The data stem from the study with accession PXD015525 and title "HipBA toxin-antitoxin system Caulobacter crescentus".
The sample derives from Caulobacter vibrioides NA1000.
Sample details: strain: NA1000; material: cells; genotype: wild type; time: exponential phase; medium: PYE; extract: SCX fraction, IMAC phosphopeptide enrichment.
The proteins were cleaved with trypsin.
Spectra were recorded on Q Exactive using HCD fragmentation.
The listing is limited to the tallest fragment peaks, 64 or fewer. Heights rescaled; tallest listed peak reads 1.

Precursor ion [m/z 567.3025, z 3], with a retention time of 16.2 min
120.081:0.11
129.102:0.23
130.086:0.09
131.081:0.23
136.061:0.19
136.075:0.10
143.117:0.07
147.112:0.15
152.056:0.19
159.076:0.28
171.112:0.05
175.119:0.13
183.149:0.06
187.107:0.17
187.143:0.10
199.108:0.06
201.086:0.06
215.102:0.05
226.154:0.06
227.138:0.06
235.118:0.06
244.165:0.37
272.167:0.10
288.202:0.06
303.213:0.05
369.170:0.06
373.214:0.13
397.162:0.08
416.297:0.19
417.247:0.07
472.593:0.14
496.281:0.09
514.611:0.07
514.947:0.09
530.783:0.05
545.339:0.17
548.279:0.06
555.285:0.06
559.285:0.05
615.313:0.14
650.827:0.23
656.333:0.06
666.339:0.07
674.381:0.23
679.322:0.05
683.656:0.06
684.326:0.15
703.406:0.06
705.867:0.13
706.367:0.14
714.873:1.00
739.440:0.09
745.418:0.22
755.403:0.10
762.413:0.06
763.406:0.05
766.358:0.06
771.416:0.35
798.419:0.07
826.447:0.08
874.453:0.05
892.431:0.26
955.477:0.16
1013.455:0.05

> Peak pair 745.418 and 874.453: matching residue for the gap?
Gap: 129.035 | Match: glutamate (E) | Residue mass: 129.043

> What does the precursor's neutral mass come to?
1698.886 Da; that is (m/z − 1.00728) times 3.

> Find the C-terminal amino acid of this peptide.
Lysine, K.

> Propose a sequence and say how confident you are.
  SALPRTEAEAEELRK, 0.99

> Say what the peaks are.
129.102 = y1-H2O; 130.086 = y1-NH3; 131.081 = a2; 147.112 = y1; 159.076 = b2; 201.086 = int(EA); 244.165 = a3; 303.213 = y2; 373.214 = y6++; 416.297 = y3; 514.611 = y13+++; 514.947 = y13+++ M+1; 545.339 = y4; 555.285 = int(PRTEA); 674.381 = y5; 684.326 = int(PRTEAE); 705.867 = y12-H2O++; 706.367 = y12-NH3++; 714.873 = y12++; 745.418 = y6; 755.403 = b7; 762.413 = y13-H2O++; 771.416 = y13++; 798.419 = y14-NH3++; 826.447 = b8; 874.453 = y7; 955.477 = b9